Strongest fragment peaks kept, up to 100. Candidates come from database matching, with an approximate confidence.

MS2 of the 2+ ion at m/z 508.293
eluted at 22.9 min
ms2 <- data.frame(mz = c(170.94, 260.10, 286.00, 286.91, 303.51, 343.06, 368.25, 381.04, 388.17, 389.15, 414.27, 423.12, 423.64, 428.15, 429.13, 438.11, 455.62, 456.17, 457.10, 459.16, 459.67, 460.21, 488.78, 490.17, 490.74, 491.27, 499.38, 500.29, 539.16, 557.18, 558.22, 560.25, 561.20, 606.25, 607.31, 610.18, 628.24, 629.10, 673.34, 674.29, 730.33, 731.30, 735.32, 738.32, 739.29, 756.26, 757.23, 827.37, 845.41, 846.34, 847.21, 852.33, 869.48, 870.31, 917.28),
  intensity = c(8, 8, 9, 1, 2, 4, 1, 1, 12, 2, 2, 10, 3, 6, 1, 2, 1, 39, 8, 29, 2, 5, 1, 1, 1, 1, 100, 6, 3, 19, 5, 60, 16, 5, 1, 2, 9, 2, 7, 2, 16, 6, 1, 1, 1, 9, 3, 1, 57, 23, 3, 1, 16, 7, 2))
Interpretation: no reliable match
Neutral mass: 1014.571 Da

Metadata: Organism(s): Homo sapiens. Protease used: trypsin. Instrument = LTQ Orbitrap Velos. MS2 resolution: low (0.5 m/z tolerance).